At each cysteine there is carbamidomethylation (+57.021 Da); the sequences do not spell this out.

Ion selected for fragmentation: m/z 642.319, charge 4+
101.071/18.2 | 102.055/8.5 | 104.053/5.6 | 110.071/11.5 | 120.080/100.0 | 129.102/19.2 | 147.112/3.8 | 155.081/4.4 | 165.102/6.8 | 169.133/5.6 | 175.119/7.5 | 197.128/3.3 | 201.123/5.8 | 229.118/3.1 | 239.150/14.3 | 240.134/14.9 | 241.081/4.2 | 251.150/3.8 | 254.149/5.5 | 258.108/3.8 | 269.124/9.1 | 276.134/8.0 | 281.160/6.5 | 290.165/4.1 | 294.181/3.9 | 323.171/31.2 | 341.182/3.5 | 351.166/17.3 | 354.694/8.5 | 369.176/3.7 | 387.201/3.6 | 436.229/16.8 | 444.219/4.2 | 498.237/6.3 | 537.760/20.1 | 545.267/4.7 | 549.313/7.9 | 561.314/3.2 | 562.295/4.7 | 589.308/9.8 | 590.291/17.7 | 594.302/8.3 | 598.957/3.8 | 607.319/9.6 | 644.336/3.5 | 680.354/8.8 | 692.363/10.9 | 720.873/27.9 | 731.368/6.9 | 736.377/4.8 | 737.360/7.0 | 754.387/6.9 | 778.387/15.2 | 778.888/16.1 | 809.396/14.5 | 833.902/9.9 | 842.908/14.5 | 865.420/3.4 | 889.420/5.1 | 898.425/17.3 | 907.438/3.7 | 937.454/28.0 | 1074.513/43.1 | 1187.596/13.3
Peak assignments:
m/z 101.07: a1
m/z 102.06: immonium E
m/z 104.05: immonium M
m/z 110.07: immonium H
m/z 120.08: b2-H2O^2
m/z 155.08: int. GP
m/z 169.13: int. PV-CO
m/z 175.12: y1
m/z 197.13: int. PV
m/z 239.15: b2-H2O
m/z 240.13: b2-NH3
m/z 251.15: int. IH
m/z 254.15: int. GPV
m/z 258.11: int. QE
m/z 276.13: int. FQ
m/z 323.17: int. KPD(-h2o)
m/z 351.17: int. PD(-h2o)GV
m/z 369.18: int. DGPV
m/z 436.23: y4
m/z 498.24: int. PD(-h2o)GVF
m/z 537.76: y9^2
m/z 549.31: y5
m/z 589.31: b6-H2O
m/z 590.29: b6-NH3
m/z 594.30: y10^2
m/z 607.32: b6
m/z 680.35: y6
m/z 692.36: y12^2
m/z 720.87: y13^2
m/z 736.38: b7-H2O
m/z 737.36: b7-NH3
m/z 754.39: b7
m/z 778.39: y14^2
m/z 778.89: y14^2 M+1
m/z 809.40: y7
m/z 833.90: y15-H2O^2
m/z 842.91: y15^2
m/z 865.42: b8-NH3
m/z 898.43: y16-NH3^2
m/z 937.45: y8
m/z 1074.51: y9
m/z 1187.60: y10
Likeliest peptide: QKPD(-h2o)GVFQEDGPVIHQEMIGGFR
Reliability: 0.85
Modifications: dehydration on D4 | Backbone bonds with an ion: 14 of 22 | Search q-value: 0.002 | Organism: Mus musculus | Neutral mass: 2565.247 Da | Residues the ladder does not order: Q1-V6, P12-V13, G20-F22

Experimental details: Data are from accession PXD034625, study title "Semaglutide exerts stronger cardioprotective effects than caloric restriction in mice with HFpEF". The sample originates from Mus musculus. Proteins from plasma digested with trypsin, peptides fractionated offline (Dionex Ultimate 3000), separated by Easy-nLC 1200 and measured on Orbitrap Exploris 480 or Q Exactive HF; DDA library runs, DIA for samples. Recorded for this sample: material: blood plasma. Digestion was done with trypsin. Fragmentation method: HCD.